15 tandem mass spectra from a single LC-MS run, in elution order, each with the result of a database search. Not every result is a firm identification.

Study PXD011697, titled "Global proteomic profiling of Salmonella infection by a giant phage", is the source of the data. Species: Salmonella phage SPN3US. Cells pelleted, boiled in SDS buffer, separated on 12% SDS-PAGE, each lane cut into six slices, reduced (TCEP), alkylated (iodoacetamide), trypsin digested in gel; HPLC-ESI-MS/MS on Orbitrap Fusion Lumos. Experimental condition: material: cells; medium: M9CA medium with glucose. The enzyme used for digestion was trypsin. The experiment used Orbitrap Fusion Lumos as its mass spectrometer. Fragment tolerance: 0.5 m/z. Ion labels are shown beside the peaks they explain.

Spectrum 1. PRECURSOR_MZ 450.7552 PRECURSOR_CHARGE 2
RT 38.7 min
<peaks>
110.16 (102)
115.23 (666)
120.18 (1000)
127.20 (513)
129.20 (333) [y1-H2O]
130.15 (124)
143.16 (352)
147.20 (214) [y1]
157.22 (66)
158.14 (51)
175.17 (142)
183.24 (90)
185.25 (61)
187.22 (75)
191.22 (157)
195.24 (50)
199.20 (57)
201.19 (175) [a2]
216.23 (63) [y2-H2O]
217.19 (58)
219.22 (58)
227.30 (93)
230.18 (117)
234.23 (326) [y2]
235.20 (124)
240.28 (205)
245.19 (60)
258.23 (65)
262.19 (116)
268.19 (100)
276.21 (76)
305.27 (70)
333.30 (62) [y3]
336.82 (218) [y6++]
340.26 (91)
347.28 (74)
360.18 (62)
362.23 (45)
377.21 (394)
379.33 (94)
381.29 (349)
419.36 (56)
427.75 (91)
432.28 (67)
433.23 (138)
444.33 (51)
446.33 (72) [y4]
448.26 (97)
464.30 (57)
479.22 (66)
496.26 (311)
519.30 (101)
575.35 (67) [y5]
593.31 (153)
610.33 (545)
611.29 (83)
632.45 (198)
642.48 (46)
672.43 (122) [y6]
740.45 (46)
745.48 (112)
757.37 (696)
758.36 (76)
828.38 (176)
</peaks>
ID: EVPEIVSK - 0.90

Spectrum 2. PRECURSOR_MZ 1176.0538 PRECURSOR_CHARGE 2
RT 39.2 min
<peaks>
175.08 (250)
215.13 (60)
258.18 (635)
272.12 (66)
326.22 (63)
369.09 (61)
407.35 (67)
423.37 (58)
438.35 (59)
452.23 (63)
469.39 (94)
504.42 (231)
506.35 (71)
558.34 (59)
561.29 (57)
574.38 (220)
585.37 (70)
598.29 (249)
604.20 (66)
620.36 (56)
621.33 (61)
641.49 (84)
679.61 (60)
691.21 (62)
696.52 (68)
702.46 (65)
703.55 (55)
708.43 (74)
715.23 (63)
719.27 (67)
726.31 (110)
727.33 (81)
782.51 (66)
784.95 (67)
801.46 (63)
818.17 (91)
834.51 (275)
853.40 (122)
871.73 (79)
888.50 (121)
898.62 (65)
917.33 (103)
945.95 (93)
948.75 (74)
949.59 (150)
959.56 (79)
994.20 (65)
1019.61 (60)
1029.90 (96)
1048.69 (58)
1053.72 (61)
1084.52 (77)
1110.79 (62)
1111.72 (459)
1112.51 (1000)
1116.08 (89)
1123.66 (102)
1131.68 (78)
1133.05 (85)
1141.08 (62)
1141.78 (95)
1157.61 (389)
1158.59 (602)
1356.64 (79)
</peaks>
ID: unidentified

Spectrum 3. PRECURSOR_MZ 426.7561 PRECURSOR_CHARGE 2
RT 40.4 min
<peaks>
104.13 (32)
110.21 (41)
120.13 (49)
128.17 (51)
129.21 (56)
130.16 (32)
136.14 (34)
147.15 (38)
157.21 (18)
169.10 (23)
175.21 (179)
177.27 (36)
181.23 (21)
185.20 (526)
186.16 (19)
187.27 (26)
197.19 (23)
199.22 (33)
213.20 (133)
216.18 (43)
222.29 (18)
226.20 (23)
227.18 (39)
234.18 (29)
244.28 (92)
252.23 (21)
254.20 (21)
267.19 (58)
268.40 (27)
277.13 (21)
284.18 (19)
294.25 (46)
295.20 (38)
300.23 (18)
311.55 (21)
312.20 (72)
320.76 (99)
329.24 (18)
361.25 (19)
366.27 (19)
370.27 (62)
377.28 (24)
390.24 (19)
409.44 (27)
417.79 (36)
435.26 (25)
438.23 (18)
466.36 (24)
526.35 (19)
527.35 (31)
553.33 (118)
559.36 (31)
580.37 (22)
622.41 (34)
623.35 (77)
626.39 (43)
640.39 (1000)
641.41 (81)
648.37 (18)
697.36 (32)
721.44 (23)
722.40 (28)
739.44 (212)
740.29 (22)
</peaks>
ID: no confident match

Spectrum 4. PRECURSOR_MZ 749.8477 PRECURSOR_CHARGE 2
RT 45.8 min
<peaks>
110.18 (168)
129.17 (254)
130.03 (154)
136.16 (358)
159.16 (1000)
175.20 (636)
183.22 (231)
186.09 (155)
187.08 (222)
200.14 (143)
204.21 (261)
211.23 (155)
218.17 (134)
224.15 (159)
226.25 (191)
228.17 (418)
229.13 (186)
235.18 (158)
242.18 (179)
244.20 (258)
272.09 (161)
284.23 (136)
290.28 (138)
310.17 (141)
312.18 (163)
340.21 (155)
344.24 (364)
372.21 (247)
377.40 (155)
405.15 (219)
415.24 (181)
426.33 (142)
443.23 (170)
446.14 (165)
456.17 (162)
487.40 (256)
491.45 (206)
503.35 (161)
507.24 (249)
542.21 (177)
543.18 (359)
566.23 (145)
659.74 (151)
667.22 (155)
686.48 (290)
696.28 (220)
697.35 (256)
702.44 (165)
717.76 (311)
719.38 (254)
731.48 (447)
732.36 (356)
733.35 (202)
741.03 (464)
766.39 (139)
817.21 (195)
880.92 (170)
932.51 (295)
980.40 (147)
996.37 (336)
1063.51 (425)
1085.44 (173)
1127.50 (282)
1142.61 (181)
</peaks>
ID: no confident match

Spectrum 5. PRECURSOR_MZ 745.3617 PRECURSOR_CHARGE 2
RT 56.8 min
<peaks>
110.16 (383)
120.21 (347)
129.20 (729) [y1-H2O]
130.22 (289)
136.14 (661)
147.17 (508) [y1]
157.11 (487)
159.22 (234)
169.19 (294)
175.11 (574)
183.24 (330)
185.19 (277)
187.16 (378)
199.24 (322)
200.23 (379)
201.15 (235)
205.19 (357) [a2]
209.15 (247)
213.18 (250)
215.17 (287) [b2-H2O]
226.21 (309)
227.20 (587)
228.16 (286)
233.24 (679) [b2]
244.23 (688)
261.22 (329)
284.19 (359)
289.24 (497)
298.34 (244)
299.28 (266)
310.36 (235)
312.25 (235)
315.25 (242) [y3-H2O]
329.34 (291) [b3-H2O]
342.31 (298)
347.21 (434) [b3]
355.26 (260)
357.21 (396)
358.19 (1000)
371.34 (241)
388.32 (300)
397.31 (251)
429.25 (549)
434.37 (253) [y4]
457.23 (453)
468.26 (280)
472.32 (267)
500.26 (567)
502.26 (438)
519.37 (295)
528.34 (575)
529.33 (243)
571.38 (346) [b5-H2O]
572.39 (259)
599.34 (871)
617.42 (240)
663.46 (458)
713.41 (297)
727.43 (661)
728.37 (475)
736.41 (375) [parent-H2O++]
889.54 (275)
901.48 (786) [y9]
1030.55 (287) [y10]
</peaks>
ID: TMNIEPDALATGEK - 0.80 or none of these - 0.20

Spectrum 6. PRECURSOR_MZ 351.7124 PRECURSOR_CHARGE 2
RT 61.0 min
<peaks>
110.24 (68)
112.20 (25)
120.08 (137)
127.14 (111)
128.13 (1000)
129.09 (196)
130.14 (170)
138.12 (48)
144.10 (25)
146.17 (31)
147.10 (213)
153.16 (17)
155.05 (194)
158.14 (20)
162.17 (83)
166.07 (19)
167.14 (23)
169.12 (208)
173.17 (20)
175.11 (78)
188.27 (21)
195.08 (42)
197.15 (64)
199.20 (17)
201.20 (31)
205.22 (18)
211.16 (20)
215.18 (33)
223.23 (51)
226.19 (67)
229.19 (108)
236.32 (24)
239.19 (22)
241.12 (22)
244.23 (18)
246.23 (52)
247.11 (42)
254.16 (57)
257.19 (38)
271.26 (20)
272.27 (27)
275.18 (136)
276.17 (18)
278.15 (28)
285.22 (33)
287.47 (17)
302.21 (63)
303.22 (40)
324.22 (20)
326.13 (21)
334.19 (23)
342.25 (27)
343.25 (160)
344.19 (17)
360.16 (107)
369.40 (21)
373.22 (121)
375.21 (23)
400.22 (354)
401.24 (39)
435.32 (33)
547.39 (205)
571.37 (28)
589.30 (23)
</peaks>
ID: none found

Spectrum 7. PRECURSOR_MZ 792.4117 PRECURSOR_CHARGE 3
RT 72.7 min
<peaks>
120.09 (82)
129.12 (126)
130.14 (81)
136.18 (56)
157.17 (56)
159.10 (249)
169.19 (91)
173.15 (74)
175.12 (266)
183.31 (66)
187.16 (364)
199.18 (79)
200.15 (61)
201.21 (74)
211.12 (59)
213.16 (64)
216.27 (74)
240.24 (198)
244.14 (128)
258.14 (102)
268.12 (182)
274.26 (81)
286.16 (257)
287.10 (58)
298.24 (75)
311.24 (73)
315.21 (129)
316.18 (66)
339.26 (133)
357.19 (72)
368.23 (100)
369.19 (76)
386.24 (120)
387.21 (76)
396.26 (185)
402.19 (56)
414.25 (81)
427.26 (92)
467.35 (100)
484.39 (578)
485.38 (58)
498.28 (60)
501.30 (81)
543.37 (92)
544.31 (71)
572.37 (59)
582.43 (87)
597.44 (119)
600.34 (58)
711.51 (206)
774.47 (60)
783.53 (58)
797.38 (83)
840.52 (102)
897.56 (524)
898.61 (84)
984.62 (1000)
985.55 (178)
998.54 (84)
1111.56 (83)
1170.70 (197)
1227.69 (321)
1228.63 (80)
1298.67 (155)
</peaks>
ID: not identified

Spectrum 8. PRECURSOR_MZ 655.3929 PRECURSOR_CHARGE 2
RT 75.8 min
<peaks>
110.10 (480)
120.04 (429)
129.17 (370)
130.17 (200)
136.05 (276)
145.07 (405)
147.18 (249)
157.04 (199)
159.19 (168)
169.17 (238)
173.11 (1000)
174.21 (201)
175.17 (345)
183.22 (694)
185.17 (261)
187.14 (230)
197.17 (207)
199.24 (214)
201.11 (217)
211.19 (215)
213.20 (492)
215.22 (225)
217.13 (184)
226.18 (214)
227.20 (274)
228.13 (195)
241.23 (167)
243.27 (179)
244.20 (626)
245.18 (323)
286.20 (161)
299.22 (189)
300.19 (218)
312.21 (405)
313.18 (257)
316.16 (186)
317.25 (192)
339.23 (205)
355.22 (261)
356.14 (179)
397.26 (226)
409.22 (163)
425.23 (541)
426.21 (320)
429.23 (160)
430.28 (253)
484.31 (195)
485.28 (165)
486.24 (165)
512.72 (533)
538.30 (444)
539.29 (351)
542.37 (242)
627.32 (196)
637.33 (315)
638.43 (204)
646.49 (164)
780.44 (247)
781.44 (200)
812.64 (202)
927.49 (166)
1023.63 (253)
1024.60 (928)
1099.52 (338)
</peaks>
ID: none found

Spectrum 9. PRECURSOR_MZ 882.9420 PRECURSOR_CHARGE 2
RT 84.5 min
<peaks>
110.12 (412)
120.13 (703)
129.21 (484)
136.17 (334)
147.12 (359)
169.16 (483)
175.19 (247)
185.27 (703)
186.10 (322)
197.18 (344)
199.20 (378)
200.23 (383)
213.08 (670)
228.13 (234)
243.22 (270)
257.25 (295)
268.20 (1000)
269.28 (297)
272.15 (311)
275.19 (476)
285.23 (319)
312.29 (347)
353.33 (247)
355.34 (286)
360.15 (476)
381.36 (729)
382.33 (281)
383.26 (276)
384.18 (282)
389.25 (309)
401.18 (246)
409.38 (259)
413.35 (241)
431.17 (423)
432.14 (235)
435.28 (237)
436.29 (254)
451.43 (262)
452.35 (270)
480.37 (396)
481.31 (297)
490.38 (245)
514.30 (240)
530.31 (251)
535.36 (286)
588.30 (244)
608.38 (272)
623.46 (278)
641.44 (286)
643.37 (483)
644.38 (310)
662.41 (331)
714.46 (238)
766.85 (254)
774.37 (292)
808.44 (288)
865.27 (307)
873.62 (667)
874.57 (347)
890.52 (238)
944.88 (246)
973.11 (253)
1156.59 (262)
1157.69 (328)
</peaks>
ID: unidentified

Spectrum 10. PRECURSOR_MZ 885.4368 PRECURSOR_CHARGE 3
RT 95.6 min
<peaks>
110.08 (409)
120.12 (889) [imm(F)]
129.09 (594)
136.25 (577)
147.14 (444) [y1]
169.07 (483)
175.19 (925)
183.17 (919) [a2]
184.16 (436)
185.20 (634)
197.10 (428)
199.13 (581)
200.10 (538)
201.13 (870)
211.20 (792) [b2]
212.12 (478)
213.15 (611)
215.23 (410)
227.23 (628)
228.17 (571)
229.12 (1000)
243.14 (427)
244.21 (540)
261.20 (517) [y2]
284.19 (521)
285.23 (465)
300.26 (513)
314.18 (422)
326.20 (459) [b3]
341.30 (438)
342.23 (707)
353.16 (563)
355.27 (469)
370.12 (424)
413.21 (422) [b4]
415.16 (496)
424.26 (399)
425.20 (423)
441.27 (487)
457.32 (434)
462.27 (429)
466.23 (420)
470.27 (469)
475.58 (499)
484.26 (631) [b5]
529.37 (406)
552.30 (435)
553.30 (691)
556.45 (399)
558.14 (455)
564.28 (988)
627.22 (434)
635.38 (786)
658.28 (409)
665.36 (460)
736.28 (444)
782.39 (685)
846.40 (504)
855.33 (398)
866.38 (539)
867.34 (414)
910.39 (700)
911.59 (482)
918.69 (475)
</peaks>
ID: LPDSAQIC(+57.02)SC(+57.02)FDVTKGM(+15.99)LVAAINK - 0.25 or none of these - 0.75

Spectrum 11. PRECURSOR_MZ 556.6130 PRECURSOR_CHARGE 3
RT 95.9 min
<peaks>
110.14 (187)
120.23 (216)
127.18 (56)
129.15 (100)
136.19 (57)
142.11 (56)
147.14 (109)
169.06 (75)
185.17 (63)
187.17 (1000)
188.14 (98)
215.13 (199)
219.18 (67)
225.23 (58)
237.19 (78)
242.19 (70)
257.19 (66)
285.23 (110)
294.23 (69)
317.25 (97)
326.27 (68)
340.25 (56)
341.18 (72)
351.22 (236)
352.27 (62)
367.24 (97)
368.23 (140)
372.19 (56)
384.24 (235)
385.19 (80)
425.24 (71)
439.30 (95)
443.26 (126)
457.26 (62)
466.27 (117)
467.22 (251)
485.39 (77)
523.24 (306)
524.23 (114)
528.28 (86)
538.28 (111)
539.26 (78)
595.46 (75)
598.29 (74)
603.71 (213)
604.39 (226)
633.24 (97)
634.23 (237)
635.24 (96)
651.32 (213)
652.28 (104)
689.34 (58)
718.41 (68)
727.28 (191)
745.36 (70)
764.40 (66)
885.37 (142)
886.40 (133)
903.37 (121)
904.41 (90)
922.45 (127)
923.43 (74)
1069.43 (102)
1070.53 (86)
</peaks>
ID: no peptide assigned

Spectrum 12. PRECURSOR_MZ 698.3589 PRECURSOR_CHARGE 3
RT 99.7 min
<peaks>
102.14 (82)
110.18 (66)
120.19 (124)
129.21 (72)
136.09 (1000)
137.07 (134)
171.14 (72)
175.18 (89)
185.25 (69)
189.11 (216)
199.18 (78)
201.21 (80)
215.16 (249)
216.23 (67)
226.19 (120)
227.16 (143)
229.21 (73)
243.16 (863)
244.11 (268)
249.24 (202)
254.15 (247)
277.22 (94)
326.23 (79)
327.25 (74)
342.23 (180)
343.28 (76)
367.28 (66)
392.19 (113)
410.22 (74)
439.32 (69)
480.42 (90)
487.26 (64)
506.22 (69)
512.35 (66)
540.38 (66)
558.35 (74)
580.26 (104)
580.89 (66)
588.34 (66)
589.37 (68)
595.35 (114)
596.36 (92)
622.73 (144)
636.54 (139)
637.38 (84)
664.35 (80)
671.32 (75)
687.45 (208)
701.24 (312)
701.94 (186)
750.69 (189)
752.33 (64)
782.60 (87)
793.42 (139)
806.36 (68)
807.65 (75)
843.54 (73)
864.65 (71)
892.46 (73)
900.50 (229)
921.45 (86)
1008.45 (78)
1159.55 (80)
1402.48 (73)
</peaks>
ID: not identified

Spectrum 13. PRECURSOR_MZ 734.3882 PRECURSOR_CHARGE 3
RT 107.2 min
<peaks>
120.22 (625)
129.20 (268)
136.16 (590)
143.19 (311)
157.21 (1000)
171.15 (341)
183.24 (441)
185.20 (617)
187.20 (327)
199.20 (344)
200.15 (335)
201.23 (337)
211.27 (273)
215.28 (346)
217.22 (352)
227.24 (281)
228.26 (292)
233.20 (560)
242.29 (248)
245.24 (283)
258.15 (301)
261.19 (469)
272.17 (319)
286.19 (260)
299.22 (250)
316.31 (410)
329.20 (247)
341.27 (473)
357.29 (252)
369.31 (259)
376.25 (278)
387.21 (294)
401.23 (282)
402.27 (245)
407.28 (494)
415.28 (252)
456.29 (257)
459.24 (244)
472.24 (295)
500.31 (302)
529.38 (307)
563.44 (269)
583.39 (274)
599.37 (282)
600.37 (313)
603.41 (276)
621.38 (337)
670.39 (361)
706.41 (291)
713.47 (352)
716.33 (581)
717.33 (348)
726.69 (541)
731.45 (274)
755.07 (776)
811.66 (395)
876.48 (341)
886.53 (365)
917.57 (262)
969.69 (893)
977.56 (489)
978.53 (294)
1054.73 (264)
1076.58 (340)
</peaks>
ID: no peptide assigned

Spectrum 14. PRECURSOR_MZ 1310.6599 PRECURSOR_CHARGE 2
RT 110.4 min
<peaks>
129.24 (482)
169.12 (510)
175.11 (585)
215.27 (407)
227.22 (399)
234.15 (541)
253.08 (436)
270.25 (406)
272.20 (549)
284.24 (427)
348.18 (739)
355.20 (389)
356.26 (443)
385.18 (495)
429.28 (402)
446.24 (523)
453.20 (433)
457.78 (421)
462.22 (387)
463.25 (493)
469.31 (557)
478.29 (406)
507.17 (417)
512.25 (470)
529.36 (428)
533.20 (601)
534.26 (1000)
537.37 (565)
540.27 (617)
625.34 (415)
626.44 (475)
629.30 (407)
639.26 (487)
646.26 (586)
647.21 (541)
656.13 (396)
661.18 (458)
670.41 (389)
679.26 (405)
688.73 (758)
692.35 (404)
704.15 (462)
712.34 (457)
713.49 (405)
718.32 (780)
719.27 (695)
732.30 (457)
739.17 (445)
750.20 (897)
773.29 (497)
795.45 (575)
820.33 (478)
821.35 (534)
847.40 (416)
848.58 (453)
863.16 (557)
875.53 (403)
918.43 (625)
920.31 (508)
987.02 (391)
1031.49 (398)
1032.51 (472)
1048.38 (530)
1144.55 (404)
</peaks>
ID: no peptide assigned

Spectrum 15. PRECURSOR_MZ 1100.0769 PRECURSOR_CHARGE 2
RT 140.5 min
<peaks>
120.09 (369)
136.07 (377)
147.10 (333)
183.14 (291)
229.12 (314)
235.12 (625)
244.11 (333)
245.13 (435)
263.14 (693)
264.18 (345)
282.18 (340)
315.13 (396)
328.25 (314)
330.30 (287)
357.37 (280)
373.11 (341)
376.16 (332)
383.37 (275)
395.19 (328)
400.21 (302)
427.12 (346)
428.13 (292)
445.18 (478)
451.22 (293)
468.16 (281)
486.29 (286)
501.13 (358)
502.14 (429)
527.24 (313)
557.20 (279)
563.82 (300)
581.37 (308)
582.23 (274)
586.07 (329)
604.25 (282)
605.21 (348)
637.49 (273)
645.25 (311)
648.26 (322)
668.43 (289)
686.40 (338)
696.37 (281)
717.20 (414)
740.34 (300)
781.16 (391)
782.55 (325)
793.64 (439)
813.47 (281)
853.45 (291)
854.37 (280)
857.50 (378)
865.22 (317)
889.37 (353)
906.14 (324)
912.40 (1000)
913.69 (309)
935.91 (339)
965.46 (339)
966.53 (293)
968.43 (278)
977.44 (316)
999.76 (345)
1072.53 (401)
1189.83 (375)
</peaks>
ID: no confident match